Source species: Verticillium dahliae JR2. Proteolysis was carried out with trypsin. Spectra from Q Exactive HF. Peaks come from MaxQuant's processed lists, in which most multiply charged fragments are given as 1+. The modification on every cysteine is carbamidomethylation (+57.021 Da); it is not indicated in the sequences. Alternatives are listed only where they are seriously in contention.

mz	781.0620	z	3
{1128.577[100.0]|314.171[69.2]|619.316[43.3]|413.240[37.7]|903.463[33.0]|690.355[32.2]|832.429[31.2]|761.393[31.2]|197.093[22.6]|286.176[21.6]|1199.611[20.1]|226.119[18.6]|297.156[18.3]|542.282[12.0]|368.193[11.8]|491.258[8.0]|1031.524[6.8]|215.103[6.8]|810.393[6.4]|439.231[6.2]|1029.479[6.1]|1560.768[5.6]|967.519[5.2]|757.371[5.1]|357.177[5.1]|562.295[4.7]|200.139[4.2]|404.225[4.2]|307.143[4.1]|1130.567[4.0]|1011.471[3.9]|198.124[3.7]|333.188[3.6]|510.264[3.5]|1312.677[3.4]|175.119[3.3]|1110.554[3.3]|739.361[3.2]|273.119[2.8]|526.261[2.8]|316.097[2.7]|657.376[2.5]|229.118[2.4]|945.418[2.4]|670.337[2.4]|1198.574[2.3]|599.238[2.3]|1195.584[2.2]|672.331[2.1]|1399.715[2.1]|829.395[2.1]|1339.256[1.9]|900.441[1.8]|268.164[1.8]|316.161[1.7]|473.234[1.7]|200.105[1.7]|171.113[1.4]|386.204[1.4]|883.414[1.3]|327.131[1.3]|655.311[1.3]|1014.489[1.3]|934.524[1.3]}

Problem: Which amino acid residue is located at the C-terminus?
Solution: R, arginine.

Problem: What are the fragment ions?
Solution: 175.119 (y1 +R), 333.188 (y3 +GT), 404.225 (y4 +A), 491.258 (y5 +S), 562.295 (y6 +A), 619.316 (y7 +G), 690.355 (y8 +A), 761.393 (y9 +A), 832.429 (y10 +A), 903.463 (y11 +A), 1031.524 (y12 +Q), 1128.577 (y13 +P), 1199.611 (y14 +A), 1399.715 (y16 +SL), 215.103 (b2 +[+42.0106]-TA), 314.171 (b3 +V), 413.240 (b4 +V), 542.282 (b5 +E), 670.337 (b6 +Q), 757.371 (b7 +S), 1029.479 (b10 +ANS), 316.161 (y3-NH3), 1110.554 (y13-H2O), 197.093 (b2-H2O), 739.361 (b7-H2O), 810.393 (b8-H2O), 1011.471 (b10-H2O), 1195.584 (b12-H2O), 286.176 (a3), 171.113 (AV internal), 198.124 (PQ-CO internal), 200.105 (QA internal), 226.119 (PQ internal), 229.118 (VE internal), 273.119 (SAN internal), 297.156 (APQ internal), 357.177 (VEQ internal), 368.193 (APQA internal), 386.204 (ANSL internal), 439.231 (PQAAA internal), 510.264 (PQAAAA internal)

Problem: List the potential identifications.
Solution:
  [+42.0106]-TAVVEQSANSLAPQAAAAGASAGTR (prob. 0.99)

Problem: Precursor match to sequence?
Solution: Compared with the calculated m/z (781.0629), the error amounts to -1.2 ppm.